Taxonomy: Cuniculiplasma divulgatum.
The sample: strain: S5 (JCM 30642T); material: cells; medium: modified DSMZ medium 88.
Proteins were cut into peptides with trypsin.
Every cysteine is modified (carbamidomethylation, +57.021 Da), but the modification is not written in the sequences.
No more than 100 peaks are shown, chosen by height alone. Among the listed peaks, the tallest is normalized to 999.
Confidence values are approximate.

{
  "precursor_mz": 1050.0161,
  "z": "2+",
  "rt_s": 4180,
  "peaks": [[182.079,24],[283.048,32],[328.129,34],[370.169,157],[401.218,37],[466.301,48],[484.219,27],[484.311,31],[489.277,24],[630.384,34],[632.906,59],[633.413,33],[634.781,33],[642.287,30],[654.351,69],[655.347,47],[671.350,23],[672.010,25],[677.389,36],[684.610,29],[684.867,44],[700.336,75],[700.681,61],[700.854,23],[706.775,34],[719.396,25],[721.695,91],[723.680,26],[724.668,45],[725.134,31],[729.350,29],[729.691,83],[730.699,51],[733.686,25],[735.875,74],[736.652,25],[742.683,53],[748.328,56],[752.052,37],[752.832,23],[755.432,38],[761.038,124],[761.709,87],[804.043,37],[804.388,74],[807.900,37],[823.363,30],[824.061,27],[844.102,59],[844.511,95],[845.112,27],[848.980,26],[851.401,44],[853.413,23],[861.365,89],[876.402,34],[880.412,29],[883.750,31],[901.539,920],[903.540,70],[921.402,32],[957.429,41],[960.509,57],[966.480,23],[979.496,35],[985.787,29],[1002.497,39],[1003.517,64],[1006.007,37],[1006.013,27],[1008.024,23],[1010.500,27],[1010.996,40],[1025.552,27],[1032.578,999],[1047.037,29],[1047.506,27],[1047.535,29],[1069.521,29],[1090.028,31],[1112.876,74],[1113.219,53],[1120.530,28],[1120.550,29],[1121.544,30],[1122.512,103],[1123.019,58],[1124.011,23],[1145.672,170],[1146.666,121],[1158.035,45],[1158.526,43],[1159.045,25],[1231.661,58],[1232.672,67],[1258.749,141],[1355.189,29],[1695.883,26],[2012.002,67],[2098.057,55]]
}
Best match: MNYSITAVVGNEDGFVGLGR
Est. probability: 60%
Close rivals: none of these, 40%
Precursor neutral mass: 2098.018 Da
Annotated peaks:
| m/z | ion |
|---|---|
| 880.412 | b8 |
| 979.496 | b9 |
| 1120.530 | y11 |